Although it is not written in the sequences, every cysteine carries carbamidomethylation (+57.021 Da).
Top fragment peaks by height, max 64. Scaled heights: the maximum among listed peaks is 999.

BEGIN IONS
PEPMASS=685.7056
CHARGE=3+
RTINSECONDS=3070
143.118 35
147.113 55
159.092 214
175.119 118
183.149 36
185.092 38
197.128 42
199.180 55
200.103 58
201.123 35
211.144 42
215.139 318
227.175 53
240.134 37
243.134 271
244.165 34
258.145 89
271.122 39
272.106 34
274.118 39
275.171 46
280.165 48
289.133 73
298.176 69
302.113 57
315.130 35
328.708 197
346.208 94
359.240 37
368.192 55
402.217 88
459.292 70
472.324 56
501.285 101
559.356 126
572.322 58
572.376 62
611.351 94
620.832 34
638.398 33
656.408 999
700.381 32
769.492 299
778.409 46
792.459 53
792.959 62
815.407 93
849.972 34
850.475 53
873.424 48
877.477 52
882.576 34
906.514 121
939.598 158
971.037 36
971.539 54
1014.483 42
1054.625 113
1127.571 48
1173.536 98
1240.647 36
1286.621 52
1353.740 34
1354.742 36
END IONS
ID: CKIVAQDWDGIIPSLLAR
P(correct): 99%
PTMs: only the fixed ones
Elemental formula: C92H151N25O26S
Error: -1.6 ppm
Explained intensity: 63%
Backbone bonds with an ion: 15 of 17
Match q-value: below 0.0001
Neutral mass: 2054.095 Da
Fragment assignments:
m/z 656.408: y6+
m/z 769.492: y7+
m/z 159.092: W immonium
m/z 328.708: y6++
m/z 939.598: y9+
m/z 559.356: y5+
m/z 175.119: y1+
m/z 1054.625: y10+
m/z 501.285: b4+
m/z 1173.536: b10+
m/z 815.407: b7+
m/z 402.217: b3+
m/z 289.133: b2+
m/z 298.176: int. IPS
m/z 572.322: b5+
m/z 200.103: int. AQ
m/z 302.113: int. DW
m/z 472.324: y4+
m/z 199.180: int. II-CO
m/z 227.175: int. II
m/z 1286.621: b11+
m/z 280.165: int. IPS-H2O
m/z 211.144: int. IP
m/z 271.122: b2-H2O+
m/z 274.118: int. DW-CO
m/z 185.092: int. PS
m/z 359.240: y3+
m/z 183.149: int. IP-CO
m/z 315.130: int. AQD
m/z 201.123: int. SL
m/z 272.106: b2-NH3+
m/z 882.576: y8+
m/z 638.398: y6-H2O+
m/z 700.381: b6+
Another precursor seems to contribute: IELDSGRVEQELILLAQK [z=3] - y1+ 147.113, b2+ 243.134, y2+ 275.171, y3+ 346.208, y4+ 459.292, y5+ 572.376, b10+ 1127.571

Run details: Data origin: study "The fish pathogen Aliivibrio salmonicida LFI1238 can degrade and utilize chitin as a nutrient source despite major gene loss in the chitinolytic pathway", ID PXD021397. Organism of origin: Aliivibrio salmonicida LFI1238. Digestion enzyme: trypsin. Precursors were fragmented using HCD; instrument: Q Exactive.